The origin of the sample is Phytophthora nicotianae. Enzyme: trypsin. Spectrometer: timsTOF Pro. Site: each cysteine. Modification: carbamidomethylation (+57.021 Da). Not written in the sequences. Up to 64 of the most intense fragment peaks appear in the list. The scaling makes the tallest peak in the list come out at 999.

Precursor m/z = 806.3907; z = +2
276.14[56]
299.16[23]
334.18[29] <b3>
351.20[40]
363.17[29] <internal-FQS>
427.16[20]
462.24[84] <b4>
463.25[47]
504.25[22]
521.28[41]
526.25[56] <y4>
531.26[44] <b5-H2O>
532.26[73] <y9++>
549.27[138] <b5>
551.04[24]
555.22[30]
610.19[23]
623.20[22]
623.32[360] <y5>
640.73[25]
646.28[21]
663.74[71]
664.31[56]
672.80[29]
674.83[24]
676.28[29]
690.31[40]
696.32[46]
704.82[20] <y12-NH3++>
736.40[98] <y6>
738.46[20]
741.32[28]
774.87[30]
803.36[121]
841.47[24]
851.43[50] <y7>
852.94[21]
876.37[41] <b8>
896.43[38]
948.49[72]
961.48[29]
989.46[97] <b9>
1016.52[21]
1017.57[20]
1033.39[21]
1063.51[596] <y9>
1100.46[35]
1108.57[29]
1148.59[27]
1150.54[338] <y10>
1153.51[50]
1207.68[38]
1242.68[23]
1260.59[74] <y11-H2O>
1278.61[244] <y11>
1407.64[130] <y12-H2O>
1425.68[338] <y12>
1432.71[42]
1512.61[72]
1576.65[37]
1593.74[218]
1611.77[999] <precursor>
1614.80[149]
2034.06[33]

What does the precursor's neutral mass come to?
The m/z less the proton mass (1.00728), all multiplied by 2, is 1610.767 Da.

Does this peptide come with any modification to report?
Negative.

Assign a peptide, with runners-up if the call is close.
#1 SVFQSPDDIPSYTR - confident

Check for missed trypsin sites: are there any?
The peptide contains none.

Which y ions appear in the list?
y4, y5, y6, y7, y9, y10, y11 and y12.

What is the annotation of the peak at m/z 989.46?
The identity of the m/z 989.46 peak is b9: the first 9 residues (SVFQSPDDI), charge 1+.